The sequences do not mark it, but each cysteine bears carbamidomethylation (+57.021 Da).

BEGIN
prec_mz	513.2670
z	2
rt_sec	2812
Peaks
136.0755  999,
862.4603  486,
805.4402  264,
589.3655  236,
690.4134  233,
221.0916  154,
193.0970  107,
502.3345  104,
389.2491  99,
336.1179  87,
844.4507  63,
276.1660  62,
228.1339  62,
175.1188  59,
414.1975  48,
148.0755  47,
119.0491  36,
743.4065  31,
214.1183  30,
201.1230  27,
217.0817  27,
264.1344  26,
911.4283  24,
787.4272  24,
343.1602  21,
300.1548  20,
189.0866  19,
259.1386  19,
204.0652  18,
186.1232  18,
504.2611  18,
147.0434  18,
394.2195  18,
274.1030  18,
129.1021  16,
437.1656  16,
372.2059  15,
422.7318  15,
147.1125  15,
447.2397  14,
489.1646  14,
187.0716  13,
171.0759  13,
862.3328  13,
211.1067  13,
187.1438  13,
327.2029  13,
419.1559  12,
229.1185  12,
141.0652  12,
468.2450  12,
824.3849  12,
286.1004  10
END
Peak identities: y1+ at 175.1188, y2+ at 276.1660, y3+ at 389.2491, y4+ at 502.3345, y5+ at 589.3655, y6+ at 690.4134, y7+ at 805.4402, y8+ at 862.4603, b2+ at 221.0916, b3+ at 336.1179, b4+ at 437.1656, y2-NH3+ at 259.1386, y7-H2O+ at 787.4272, y7-H2O++ at 394.2195, y8-H2O+ at 844.4507, y8-H2O++ at 422.7318, b4-H2O+ at 419.1559, a2+ at 193.0970, p-H2O++ at 504.2611, int TS-H2O at 171.0759, int TS at 189.0866, int SL at 201.1230, int DT at 217.0817, int GDT at 274.1030, imm(Y) at 136.0755
First choice: YGDTSLITR - high, 99%
Modifications: none; Elemental formula: C44H72N12O16; Monoisotopic mass: 1024.5189 Da; Mass error: +0.5 ppm; Explained intensity: 84%; Cleavages seen: 8 of 8; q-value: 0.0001; Protein match: Aminopeptidase (MARPO_0015s0138, A0A2R6XGU4); Position in protein: 848-856; Organism: Marchantia polymorpha; Neutral mass: 1024.519 Da; Stretches of unproven order: none

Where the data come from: Source organism: Marchantia polymorpha. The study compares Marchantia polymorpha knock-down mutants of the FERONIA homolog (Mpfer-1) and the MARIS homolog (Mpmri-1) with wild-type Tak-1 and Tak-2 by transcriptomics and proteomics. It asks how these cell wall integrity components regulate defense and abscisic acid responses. Sample conditions: run type: fraction series; material: thallus with rhizoids; pooled conditions: Tak-1, Tak-2, Mpfer-1, Mpmri-1; extract: strong cation exchange fractionation; fraction: SCX fraction 6. Peptides were generated by digestion with trypsin. Run on Q Exactive Plus, fragmented with HCD.